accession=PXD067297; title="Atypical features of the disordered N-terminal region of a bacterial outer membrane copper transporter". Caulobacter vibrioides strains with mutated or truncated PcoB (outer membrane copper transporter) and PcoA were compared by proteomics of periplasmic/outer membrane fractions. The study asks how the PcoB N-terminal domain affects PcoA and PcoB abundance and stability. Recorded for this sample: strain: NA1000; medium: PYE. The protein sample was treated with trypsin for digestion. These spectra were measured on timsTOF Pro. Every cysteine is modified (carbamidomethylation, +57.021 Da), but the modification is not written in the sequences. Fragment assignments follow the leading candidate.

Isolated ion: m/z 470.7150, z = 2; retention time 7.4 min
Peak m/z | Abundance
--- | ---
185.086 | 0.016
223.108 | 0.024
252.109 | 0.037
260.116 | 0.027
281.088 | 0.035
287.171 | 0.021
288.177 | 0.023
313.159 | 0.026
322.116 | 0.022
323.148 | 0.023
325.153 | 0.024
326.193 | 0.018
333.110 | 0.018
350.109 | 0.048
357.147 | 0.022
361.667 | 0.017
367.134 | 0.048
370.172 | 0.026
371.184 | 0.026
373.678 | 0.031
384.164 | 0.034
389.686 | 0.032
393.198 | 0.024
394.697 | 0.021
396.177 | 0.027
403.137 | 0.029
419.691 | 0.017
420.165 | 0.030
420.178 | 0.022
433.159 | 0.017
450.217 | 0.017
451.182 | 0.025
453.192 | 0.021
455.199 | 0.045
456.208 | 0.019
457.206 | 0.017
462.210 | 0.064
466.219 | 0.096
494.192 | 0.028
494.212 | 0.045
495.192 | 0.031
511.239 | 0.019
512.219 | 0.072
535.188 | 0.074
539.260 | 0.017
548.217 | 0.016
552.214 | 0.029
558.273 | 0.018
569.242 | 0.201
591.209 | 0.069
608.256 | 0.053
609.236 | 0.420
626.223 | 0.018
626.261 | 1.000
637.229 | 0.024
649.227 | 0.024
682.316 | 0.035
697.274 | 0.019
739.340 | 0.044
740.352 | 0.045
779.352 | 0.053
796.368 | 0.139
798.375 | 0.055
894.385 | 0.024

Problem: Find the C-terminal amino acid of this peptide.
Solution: Asparagine [N].

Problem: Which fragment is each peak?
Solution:
  384.164 y3 +NHN
  455.199 y4 +A
  569.242 y5 +N
  626.261 y6 +G
  739.340 y7 +I
  370.172 y7^2
  796.368 y8 +G
  252.109 y2-H2O
  367.134 y3-NH3
  552.214 y5-NH3
  609.236 y6-NH3
  361.667 y7-NH3^2
  779.352 y8-NH3
  539.260 b7-H2O
  396.177 b9-NH3^2
  323.148 internal ANH

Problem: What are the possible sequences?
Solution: GSGIGNANHN - high, 99%